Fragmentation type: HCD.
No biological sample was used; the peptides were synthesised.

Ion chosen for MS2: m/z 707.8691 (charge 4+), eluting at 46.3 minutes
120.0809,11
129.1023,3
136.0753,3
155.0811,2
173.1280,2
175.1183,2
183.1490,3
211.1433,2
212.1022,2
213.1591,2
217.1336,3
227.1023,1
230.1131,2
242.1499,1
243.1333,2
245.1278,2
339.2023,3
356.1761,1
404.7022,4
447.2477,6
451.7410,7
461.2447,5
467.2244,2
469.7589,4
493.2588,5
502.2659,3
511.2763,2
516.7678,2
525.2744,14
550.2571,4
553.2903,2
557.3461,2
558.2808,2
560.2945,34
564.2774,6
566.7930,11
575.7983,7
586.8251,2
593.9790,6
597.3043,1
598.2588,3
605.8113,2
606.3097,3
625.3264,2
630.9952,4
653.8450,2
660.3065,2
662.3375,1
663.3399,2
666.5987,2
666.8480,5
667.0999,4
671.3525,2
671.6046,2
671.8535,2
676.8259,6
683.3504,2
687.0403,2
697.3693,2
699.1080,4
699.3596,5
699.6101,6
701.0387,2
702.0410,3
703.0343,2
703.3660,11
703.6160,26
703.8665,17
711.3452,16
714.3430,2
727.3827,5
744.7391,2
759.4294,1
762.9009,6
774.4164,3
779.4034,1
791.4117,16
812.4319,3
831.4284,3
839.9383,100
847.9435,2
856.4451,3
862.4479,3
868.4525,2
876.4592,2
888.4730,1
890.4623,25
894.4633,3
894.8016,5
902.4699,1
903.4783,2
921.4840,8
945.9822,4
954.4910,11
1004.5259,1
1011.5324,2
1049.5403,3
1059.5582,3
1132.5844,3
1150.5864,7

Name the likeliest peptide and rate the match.
  FPESHLPIQTPGAFLRTC[+57.0215]LLSSNSR	99%

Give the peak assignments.
- 120.0809: imm F
- 155.0811: int. PG
- 175.1183: y1
- 183.1490: int. LP-CO
- 211.1433: int. LP
- 212.1022: int. QT-H2O
- 217.1336: a2
- 227.1023: int. PE
- 230.1131: int. QT
- 242.1499: int. IQ
- 245.1278: b2
- 339.2023: int. PIQ
- 356.1761: b6++
- 404.7022: b7++
- 461.2447: b8++
- 467.2244: int. ESHL
- 525.2744: b9++
- 550.2571: y5
- 560.2945: y15+++
- 564.2774: int. PESHL
- 566.7930: b10-H2O++
- 575.7983: b10++
- 593.9790: y16+++
- 597.3043: y10++
- 598.2588: b5
- 653.8450: y11++
- 663.3399: y6
- 683.3504: a6
- 703.3660: precursor-H2O++++
- 703.6160: precursor-NH3++++
- 703.8665: precursor-NH3++++ M+1
- 711.3452: b6
- 727.3827: y12++
- 762.9009: y13++
- 791.4117: y14++
- 831.4284: y15-NH3++
- 839.9383: y15++
- 856.4451: b23+++
- 890.4623: y16++
- 894.4633: y24+++
- 894.8016: y24+++ M+1
- 903.4783: b8-H2O
- 921.4840: b8
- 945.9822: y17-NH3++
- 954.4910: y17++
- 1049.5403: b9
- 1059.5582: y19++
- 1132.5844: b10-H2O
- 1150.5864: b10

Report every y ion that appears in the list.
y1, y5, y6, y10, y11, y12, y13, y14, y15, y16, y17, y19 and y24.